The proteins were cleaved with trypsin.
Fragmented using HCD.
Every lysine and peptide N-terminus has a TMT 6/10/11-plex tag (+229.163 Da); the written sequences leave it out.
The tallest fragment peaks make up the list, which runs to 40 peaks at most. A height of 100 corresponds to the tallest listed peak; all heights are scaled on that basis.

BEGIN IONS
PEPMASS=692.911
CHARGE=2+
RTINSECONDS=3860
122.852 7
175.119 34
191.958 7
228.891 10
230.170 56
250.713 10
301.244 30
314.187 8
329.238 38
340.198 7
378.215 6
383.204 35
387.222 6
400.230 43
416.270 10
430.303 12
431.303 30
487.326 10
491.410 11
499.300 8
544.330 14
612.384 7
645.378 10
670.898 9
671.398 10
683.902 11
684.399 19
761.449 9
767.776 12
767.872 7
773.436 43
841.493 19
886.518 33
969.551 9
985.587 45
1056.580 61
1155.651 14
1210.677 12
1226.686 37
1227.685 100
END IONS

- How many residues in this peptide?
  It contains 11 residues.

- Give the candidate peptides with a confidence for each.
  VSQTQIVPGAR
Posterior probability: 99%

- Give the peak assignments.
  m/z 175.119: y(1)
m/z 230.170: whole tag
m/z 301.244: a(1)
m/z 329.238: b(1)
m/z 383.204: y(4)-NH3
m/z 400.230: y(4)
m/z 416.270: b(2)
m/z 499.300: y(5)
m/z 544.330: b(3)
m/z 612.384: y(6)
m/z 645.378: b(4)
m/z 683.902: precursor-H2O^2
m/z 684.399: precursor-NH3^2
m/z 773.436: b(5)
m/z 841.493: y(8)
m/z 886.518: b(6)
m/z 969.551: y(9)
m/z 985.587: b(7)
m/z 1056.580: y(10)

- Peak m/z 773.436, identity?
  At m/z 773.436: b(5), corresponding to the first 5 residues (VSQTQ), charge 1+.

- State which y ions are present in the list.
  y1, y4, y5, y6, y8, y9 and y10.

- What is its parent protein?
  Glycosyltransferase family 2 protein (HWN39_12720, A0A179Y4A7), residues 148 to 158 (not unique: other genes encoding it, 2).

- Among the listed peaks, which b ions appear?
  b1, b2, b3, b4, b5, b6 and b7.